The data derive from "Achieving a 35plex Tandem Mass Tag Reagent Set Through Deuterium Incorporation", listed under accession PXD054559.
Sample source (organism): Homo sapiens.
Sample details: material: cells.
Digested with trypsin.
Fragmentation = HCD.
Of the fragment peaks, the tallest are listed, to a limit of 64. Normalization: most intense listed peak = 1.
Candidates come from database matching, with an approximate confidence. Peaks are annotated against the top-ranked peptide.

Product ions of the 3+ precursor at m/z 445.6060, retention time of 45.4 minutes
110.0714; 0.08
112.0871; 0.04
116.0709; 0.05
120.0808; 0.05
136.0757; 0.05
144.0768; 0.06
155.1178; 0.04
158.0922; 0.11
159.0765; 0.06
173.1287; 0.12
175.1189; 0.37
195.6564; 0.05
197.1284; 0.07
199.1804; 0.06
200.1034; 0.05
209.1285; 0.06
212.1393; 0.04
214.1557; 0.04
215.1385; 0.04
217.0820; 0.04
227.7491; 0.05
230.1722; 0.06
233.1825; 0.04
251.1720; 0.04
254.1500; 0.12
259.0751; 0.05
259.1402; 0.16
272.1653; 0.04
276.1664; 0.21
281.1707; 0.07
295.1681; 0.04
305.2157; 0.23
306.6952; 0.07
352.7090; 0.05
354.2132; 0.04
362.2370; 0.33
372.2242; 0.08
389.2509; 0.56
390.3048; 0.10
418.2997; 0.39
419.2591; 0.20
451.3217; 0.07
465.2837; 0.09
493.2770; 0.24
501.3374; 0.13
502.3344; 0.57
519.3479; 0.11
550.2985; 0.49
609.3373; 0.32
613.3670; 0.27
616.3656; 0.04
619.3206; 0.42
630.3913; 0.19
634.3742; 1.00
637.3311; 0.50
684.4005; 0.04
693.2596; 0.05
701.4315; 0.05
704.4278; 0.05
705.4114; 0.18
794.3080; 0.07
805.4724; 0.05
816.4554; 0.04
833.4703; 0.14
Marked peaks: 175.1189 (y1 +R) | 276.1664 (y2 +T) | 389.2509 (y3 +L) | 502.3344 (y4 +I) | 630.3913 (y5 +Q) | 701.4315 (y6 +A) | 816.4554 (y7 +D) | 418.2997 (b1 +[TMTpro]-L) | 519.3479 (b2 +T) | 634.3742 (b3 +D) | 705.4114 (b4 +A) | 833.4703 (b5 +Q) | 158.0922 (y1-17) | 259.1402 (y2-17) | 372.2242 (y3-17) | 613.3670 (y5-17) | 306.6952 (y5-18(2+)) | 684.4005 (y6-17) | 501.3374 (b2-18) | 616.3656 (b3-18) | 390.3048 (a1) | 805.4724 (a5) | 197.1284 (int. LT-18) | 200.1034 (int. AQ) | 215.1385 (int. LT) | 217.0820 (int. TD) | 112.0871 (immonium R-17) | 305.2157 (whole tag)
Top candidate: [TMTpro]-LTDAQILTR
Reliability: 99%
Elemental formula: C52[13C]7H104N14[15N]2O18
Source protein: Replication factor C subunit 2 (RFC2, P35250)
Residues: 193-201
Residues the ladder does not order: none